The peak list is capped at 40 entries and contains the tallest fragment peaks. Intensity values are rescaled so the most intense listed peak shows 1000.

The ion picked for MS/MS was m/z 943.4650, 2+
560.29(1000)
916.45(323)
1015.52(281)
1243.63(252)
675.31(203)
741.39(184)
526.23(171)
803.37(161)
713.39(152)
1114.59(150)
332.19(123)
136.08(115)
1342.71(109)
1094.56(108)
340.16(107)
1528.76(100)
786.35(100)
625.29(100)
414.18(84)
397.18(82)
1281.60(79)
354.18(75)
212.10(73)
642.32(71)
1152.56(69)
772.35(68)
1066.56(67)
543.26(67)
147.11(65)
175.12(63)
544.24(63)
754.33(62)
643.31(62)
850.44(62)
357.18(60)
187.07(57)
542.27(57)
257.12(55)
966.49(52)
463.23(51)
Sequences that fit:
1. AGAGTGEVEVVIQDPMGQK | near certain
Modifications: none
Monoisotopic mass: 1884.9251 Da
Precursor error: -5.1 ppm
Taxon: Homo sapiens
Precursor neutral mass: 1884.915 Da
Order not fixed by the main ion series: A1-G4, G6-E7, G17-Q18
Peak labels:
| m/z | ion |
|---|---|
| 147.11 | y(1) |
| 187.07 | int GE |
| 257.12 | b(4) |
| 332.19 | y(3) |
| 340.16 | b(5)-H2O |
| 357.18 | int IQD |
| 397.18 | b(6)-H2O |
| 414.18 | int PMGQ |
| 463.23 | y(4) |
| 526.23 | b(7)-H2O |
| 543.26 | y(5)-NH3 |
| 544.24 | b(7) |
| 560.29 | y(5) |
| 625.29 | b(8)-H2O |
| 643.31 | b(8) |
| 675.31 | y(6) |
| 754.33 | b(9)-H2O |
| 772.35 | b(9) |
| 786.35 | y(7)-NH3 |
| 803.37 | y(7) |
| 916.45 | y(8) |
| 1015.52 | y(9) |
| 1114.59 | y(10) |
| 1243.63 | y(11) |
| 1342.71 | y(12) |
| 1528.76 | y(14) |

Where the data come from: The material is from Homo sapiens. Sample conditions: clinical group: rheumatoid arthritis; material: CD14+ monocytes; treatment: tocilizumab; time: 4 months; method: LC-MS/MS Q Exactive. The fragments were produced by HCD.